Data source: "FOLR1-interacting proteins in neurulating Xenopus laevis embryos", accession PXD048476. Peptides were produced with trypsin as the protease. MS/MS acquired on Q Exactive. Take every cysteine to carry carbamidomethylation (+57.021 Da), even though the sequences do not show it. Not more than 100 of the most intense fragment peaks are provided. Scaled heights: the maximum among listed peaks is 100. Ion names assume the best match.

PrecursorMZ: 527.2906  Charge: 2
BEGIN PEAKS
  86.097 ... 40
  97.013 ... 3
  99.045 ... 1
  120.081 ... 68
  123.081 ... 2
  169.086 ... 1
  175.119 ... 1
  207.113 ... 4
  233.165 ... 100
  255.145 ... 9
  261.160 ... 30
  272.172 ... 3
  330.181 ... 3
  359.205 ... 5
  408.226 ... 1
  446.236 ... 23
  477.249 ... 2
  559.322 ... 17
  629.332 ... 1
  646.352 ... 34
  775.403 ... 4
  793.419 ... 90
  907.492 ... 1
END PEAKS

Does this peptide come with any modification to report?
No, there is none to report.

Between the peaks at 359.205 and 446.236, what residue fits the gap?
The gap amounts to 87.031; the matching residue is serine (S) at residue mass 87.032.

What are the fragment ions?
immonium L/I: 86.097
immonium F: 120.081
y1: 175.119
a2: 233.165
y2-NH3: 255.145
b2: 261.160
y2: 272.172
y3: 359.205
b3: 408.226
y4: 446.236
b4-H2O: 477.249
y5: 559.322
y6-NH3: 629.332
y6: 646.352
y7-H2O: 775.403
y7: 793.419

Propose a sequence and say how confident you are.
FIFSLSSPR 0.99

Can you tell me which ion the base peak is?
The ion observed at m/z 233.165 is a2. It represents the first 2 residues (FI), charge 1+, minus CO.

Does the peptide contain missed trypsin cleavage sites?
Missed sites: 0.

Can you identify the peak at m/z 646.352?
m/z 646.352: y6, the last 6 residues (SLSSPR), charge 1+.